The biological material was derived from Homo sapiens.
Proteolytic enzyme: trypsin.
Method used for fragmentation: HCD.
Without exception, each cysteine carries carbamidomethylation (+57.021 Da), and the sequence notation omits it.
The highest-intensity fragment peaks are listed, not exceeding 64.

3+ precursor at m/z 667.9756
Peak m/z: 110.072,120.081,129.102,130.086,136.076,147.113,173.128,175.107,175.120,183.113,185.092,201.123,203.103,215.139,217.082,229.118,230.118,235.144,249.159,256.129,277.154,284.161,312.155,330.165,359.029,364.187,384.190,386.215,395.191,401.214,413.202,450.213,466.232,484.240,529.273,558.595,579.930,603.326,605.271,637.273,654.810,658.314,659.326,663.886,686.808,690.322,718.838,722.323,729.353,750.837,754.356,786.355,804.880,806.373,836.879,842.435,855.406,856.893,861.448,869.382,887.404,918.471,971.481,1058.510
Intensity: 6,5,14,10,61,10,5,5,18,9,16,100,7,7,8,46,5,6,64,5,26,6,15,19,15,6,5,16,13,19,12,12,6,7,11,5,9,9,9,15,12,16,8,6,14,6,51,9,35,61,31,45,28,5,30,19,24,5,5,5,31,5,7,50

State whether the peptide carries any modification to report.
Reportable modification: yes; oxidation on M15.

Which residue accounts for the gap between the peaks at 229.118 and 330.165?
Delta = 101.047; match: threonine (T) (residue mass 101.048).

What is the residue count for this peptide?
18 residues.

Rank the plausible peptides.
DLTTAGAVTQCYRDM[+15.9949]GAR (confident)

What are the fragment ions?
m/z 175.120: y1
m/z 450.213: y4
m/z 637.273: y10²⁺
m/z 686.808: y11²⁺
m/z 722.323: y12²⁺
m/z 750.837: y13²⁺
m/z 786.355: y14²⁺
m/z 836.879: y15²⁺
m/z 887.404: y16²⁺
m/z 229.118: b2
m/z 330.165: b3
m/z 386.215: y4-CH4SO
m/z 605.271: y10-CH4SO²⁺
m/z 654.810: y11-CH4SO²⁺
m/z 690.322: y12-CH4SO²⁺
m/z 718.838: y13-CH4SO²⁺
m/z 754.356: y14-CH4SO²⁺
m/z 804.880: y15-CH4SO²⁺
m/z 855.406: y16-CH4SO²⁺
m/z 312.155: b3-H2O
m/z 413.202: b4-H2O
m/z 484.240: b5-H2O
m/z 201.123: a2
m/z 175.107: internal TT-CO
m/z 185.092: internal TT-H2O
m/z 203.103: internal TT
m/z 215.139: internal LT
m/z 136.076: immonium Y

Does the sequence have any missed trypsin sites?
Cleavage was missed after R13, for a total of 1.

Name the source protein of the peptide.
Large ribosomal subunit protein eL20 (RPL18A, Q02543), residues 99 to 116.